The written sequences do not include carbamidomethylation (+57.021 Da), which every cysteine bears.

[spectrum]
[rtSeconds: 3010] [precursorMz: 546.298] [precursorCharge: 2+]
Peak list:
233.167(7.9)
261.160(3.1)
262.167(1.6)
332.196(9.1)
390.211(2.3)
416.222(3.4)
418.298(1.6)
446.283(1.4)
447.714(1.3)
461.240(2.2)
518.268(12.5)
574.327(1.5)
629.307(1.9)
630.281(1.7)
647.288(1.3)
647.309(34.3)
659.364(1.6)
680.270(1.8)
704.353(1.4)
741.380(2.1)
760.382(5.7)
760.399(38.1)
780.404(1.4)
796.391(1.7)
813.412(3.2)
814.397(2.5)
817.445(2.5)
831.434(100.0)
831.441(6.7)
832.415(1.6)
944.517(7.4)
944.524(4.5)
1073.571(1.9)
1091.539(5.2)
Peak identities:
a2 233.167
b2 261.160
b3 332.196
y3 390.211
y7²⁺ 416.222
y4 518.268
b5 574.327
y5-H2O 629.307
y5-NH3 630.281
y5 647.309
y6 760.399
b7-NH3 813.412
y7-NH3 814.397
y7 831.434
y8 944.517
Shortlist:
  FLALEQQSR 99%
Molecular formula: C48H78N14O15 | Backbone bonds with an ion: 6 of 8 | Precursor neutral mass: 1090.581 Da | Stretches of unproven order: Q7-R9

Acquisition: Peptides were produced with trypsin as the protease. MS/MS acquired on timsTOF HT.